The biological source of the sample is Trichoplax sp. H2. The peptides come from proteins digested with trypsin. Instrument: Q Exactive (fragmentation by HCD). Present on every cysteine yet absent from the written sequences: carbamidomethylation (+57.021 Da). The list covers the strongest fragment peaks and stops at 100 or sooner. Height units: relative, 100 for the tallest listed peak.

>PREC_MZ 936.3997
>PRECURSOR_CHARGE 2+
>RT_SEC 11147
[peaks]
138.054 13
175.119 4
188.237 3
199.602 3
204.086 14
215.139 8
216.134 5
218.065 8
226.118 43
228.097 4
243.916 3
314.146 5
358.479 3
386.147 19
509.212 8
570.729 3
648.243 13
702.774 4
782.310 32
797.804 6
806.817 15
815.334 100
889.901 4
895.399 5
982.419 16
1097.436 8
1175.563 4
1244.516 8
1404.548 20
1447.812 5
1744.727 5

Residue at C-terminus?
Arginine (R).

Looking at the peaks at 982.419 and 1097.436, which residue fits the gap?
The gap equals 115.017 and corresponds to aspartate (D), which has a residue mass of 115.027.

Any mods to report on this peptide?
No, nothing to report.

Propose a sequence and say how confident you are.
EIPQCFDSLGTDSSCR - 0.99

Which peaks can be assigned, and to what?
175.119 y1 | 215.139 a2 | 226.118 int PQ | 386.147 int PQC | 509.212 y4 | 648.243 int PQCFD | 702.774 y12++ | 782.310 y7 | 806.817 y14-NH3++ | 815.334 y14++ | 895.399 y8 | 982.419 y9 | 1097.436 y10 | 1244.516 y11 | 1404.548 y12